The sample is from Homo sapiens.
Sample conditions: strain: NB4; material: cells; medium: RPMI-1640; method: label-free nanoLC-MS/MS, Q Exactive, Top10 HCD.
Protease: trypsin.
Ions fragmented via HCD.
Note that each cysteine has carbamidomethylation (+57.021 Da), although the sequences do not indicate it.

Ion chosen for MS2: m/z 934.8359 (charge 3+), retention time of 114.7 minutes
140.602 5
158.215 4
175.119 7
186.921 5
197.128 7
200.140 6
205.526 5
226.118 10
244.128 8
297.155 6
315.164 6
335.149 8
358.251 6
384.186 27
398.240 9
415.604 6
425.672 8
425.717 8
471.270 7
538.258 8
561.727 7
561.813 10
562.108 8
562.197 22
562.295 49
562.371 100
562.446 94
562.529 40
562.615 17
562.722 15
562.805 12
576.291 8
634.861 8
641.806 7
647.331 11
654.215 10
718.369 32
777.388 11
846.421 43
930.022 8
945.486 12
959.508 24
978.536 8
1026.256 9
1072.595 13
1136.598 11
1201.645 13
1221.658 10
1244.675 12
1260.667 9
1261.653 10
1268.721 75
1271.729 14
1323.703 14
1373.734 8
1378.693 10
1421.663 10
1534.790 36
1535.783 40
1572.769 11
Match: (carb)-ISASLQSQSPEHLLPVLIQAAQLCR (99%)
Elemental formula: C121H204N36O38S
Calculated monoisotopic mass: 2801.4858 Da
Error: +0.0 ppm
Cleavages seen: 12 of 24
Protein's organism: Homo sapiens
Neutral mass: 2801.486 Da
Stretches of unproven order: S4-L14, P15-V16, Q22-L23
Annotated peaks:
* 175.119 = y1
* 226.118 = b2-H2O
* 244.128 = b2
* 297.155 = b3-H2O
* 315.164 = b3
* 335.149 = y2
* 384.186 = b4-H2O
* 576.291 = y4
* 634.861 = y11 2+
* 647.331 = y5
* 718.369 = y6
* 846.421 = y7
* 959.508 = y8
* 1072.595 = y9
* 1244.675 = y22 2+
* 1268.721 = y11
* 1323.703 = y24 2+
* 1534.790 = b14
* 1535.783 = b14 13C